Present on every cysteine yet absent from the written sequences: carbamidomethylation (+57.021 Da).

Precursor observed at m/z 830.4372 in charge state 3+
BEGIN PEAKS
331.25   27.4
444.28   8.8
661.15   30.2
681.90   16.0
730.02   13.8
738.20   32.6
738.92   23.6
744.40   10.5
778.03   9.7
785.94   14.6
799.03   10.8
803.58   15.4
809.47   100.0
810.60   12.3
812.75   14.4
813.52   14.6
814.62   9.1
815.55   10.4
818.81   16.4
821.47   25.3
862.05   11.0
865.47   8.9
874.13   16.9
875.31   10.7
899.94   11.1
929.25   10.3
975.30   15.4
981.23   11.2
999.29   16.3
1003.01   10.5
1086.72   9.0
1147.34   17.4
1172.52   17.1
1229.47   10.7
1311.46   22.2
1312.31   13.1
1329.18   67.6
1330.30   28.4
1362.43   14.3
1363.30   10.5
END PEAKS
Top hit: no peptide assigned
Measured neutral mass: 2488.290 Da

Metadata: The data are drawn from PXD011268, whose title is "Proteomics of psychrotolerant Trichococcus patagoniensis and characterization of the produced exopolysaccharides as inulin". The sample comes from Trichococcus patagoniensis. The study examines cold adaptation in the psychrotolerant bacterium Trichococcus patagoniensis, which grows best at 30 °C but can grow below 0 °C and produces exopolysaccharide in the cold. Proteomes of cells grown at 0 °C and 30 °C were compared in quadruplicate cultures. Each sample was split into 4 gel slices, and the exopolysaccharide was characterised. Recorded for this sample: strain: DSM 18806T; material: cells; treatment: growth at 0 °C; extract: French press lysate, in-gel tryptic digest; fraction: gel slice b. Digestion was done with trypsin. Instrument and fragmentation method: LTQ Orbitrap, CID. Expect fragment mass errors of up to 0.5 m/z.